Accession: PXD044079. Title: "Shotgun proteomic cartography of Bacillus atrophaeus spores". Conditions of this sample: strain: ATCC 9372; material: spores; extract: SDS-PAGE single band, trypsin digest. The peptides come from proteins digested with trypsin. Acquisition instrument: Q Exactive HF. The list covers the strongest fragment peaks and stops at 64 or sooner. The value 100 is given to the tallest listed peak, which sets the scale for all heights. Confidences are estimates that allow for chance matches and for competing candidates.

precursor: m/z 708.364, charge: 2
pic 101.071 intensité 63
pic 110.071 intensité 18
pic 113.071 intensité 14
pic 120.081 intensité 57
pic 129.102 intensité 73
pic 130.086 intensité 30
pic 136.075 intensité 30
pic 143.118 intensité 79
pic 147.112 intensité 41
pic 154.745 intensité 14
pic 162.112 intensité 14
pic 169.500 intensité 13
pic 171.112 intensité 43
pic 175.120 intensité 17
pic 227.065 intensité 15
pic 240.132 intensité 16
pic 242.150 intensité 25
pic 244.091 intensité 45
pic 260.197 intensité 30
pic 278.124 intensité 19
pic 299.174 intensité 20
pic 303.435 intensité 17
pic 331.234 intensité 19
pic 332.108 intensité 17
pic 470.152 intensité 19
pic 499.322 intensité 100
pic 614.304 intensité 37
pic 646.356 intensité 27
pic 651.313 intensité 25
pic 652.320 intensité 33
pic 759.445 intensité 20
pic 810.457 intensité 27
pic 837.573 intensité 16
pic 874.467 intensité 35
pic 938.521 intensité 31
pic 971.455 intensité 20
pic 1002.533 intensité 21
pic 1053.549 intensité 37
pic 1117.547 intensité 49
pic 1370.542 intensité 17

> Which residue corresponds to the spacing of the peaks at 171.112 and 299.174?
Observed 128.062, residue mass 128.059, matched to glutamine (Q).

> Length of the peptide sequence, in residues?
The peptide has 14 residues.

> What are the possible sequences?
GLQDGADIM(+15.99)PAAIK
Estimated probability: 0.99

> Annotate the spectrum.
101.071 (imm(Q)) | 129.102 (y1-H2O) | 130.086 (y1-NH3) | 143.118 (a2) | 147.112 (y1) | 171.112 (b2) | 240.132 (PAA internal) | 242.150 (LQ internal) | 244.091 (QD internal) | 260.197 (y2) | 299.174 (b3) | 331.234 (y3) | 499.322 (y5) | 614.304 (y12-H2O++) | 646.356 (y6) | 759.445 (y7) | 874.467 (y8) | 1002.533 (y10) | 1053.549 (y11-CH4SO) | 1117.547 (y11)